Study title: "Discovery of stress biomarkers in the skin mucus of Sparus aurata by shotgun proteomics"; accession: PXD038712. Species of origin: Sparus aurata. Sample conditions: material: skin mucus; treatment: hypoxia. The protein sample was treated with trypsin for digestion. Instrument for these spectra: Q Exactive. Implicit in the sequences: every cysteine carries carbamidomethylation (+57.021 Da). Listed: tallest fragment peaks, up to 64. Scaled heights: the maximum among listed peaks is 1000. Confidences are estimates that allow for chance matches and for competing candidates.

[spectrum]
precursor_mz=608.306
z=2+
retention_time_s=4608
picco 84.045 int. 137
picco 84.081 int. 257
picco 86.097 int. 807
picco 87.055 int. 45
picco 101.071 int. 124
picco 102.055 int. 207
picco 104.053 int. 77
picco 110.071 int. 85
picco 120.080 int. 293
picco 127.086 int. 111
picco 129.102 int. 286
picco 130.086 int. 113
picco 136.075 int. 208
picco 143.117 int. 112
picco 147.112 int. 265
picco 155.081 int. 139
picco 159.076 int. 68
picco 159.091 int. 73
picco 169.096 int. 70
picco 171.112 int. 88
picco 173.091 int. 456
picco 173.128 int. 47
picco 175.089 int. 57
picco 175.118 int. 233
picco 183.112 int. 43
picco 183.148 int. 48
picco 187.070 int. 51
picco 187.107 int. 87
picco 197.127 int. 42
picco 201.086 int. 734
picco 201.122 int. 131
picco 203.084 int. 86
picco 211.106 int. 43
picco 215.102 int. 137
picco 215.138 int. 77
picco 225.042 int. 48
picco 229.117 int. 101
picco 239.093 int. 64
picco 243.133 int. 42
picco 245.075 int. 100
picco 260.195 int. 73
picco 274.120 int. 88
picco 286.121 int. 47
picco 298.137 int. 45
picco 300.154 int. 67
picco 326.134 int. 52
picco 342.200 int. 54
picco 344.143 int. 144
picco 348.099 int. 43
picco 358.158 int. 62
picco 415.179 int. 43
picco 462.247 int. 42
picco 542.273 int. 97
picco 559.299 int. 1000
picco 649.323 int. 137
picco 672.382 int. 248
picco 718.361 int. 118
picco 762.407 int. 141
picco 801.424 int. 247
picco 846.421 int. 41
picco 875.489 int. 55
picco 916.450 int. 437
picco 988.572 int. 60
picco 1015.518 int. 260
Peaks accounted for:
ion	m/z
imm(E-H2O)	84.045
imm(L/I)	86.097
imm(E)	102.055
imm(M)	104.053
internal PG-CO	127.086
internal PG	155.081
a2	173.091
y1	175.118
internal VD-CO	187.107
b2	201.086
internal EV-CO	201.122
internal EV-H2O	211.106
internal VD	215.102
internal EL-CO	215.138
internal EV	229.117
internal EL	243.133
internal DE	245.075
internal PGM	286.121
b3	300.154
internal EVD-H2O	326.134
internal EVD	344.143
internal DEL	358.158
b4	415.179
y4	462.247
y5-NH3	542.273
y5	559.299
y6	672.382
y7	801.424
y8	916.450
y9	1015.518
Match: AEVDELPGMVR 99%
Modifications: none; Molecular formula: C51H86N14O18S; Calculated monoisotopic mass: 1214.5965 Da; Matched intensity: 65%; Backbone bonds with an ion: 7 of 10; Protein: Glycine--tRNA ligase (GARS1, A0A671WH87); Species: Sparus aurata